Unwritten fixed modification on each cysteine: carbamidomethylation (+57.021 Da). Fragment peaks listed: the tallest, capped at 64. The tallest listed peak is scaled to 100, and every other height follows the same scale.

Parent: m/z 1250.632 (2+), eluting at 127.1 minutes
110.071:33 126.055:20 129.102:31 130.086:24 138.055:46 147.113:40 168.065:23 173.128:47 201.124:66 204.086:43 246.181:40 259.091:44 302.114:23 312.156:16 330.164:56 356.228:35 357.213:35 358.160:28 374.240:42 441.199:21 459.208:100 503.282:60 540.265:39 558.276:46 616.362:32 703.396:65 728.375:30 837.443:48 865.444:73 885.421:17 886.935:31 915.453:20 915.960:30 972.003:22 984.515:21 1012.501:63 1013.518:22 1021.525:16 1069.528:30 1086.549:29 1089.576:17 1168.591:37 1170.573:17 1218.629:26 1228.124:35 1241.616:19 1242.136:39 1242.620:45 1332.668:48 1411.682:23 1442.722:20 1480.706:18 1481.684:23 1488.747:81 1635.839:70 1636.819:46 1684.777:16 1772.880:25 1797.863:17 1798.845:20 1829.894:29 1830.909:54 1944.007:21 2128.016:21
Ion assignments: [(147.113, "y1"), (246.181, "y2"), (374.240, "y3"), (503.282, "y4"), (616.362, "y5"), (703.396, "y6"), (1089.576, "y10"), (1218.629, "y11"), (1332.668, "y12"), (1488.747, "y14"), (1635.839, "y15"), (1772.880, "y16"), (886.935, "y16(2+)"), (1829.894, "y17"), (915.453, "y17(2+)"), (972.003, "y18(2+)"), (1021.525, "y19(2+)"), (201.124, "b2"), (330.164, "b3"), (459.208, "b4"), (558.276, "b5"), (728.375, "b7"), (865.444, "b8"), (1012.501, "b9"), (1069.528, "b10"), (1168.591, "b11"), (1411.682, "b13"), (1684.777, "b16"), (1797.863, "b17"), (129.102, "y1-18"), (130.086, "y1-17"), (356.228, "y3-18"), (357.213, "y3-17"), (312.156, "b3-18"), (441.199, "b4-18"), (540.265, "b5-18"), (1480.706, "b14-18"), (1481.684, "b14-17"), (173.128, "a2"), (837.443, "a8"), (984.515, "a9"), (1241.616, "precursor-18(2+)"), (1242.136, "precursor-17(2+)"), (259.091, "EE internal"), (358.160, "VEE internal"), (110.071, "H immonium"), (915.960, "y17(2+) iso1"), (1830.909, "y17 iso1")]
What it could be:
1. TVEEVLGHFGVNEST(fo)GLSLEQVK [0.65]
2. TVEEVLGHFGVNES(fo)TGLSLEQVK [0.25]
The peaks do not settle the modification site.
Source protein: Sarcoplasmic/endoplasmic reticulum calcium ATPase 2 (Atp2a2, O55143)
Protein's organism: Mus musculus

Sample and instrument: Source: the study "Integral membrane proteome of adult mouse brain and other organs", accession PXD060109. Sample: Mus musculus. Conditions of this sample: genotype: wild type; material: heart; extract: integral membrane fraction (carbonate-extracted); time: adult. The digestion used trypsin.